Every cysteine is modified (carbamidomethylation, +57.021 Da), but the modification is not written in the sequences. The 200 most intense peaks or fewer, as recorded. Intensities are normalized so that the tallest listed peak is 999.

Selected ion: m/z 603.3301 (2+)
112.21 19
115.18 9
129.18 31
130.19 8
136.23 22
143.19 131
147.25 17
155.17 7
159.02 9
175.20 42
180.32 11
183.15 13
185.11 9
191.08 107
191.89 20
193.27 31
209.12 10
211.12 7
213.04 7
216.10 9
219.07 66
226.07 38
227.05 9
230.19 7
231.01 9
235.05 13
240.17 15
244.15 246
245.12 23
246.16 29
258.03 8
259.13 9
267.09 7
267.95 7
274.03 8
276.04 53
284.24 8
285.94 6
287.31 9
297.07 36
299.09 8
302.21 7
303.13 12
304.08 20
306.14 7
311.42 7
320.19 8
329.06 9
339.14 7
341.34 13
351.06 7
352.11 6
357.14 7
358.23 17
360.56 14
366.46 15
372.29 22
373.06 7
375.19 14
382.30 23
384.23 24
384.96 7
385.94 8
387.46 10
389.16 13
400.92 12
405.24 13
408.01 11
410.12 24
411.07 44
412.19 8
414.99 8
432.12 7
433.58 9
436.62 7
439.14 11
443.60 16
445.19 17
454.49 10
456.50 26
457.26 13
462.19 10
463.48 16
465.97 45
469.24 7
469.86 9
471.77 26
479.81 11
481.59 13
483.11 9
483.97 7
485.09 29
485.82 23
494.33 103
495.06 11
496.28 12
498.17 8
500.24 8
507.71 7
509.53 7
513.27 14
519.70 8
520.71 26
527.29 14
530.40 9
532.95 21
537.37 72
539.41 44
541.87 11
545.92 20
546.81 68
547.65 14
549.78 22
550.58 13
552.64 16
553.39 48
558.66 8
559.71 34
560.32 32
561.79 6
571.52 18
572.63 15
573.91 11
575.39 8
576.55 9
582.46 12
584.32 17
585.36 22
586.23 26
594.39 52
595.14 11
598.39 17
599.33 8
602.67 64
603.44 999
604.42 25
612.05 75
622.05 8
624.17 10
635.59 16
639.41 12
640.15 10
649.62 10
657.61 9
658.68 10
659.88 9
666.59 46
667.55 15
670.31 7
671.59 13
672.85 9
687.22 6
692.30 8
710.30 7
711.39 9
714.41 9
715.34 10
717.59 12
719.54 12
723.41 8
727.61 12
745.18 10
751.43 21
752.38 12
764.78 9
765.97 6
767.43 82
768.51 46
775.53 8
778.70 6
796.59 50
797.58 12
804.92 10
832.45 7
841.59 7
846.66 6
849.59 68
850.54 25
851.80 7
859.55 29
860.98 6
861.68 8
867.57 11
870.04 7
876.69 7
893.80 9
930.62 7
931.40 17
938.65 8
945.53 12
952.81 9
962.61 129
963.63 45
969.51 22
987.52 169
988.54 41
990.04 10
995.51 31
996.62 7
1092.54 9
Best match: LPGAAPDKPDPK
Match confidence: 0.98
Modifications: none
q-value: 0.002
Measured neutral mass: 1204.646 Da
Assigned peaks:
y1	147.25
y2	244.15
y4	456.50
y7	796.59
y8	867.57
y10	995.51
b5	410.12
b10	962.61
y1-H2O	129.18
y8-H2O	849.59
b2-H2O	193.27
a5	382.30
precursor-H2O(2+)	594.39
y7 M+1	797.58
b10 M+1	963.63
y10 M+1	996.62

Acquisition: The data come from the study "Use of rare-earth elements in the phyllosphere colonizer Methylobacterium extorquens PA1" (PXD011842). The sample was sourced from Methylorubrum extorquens PA1. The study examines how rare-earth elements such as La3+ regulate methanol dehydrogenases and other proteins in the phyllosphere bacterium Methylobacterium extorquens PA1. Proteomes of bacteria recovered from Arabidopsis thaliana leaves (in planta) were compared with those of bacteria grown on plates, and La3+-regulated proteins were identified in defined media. The sample: strain: PA1; material: bacterial cells. The protein sample was treated with trypsin for digestion. Instrument: Orbitrap Fusion; fragmentation: HCD. The fragment scans are low resolution (about ±0.5 m/z).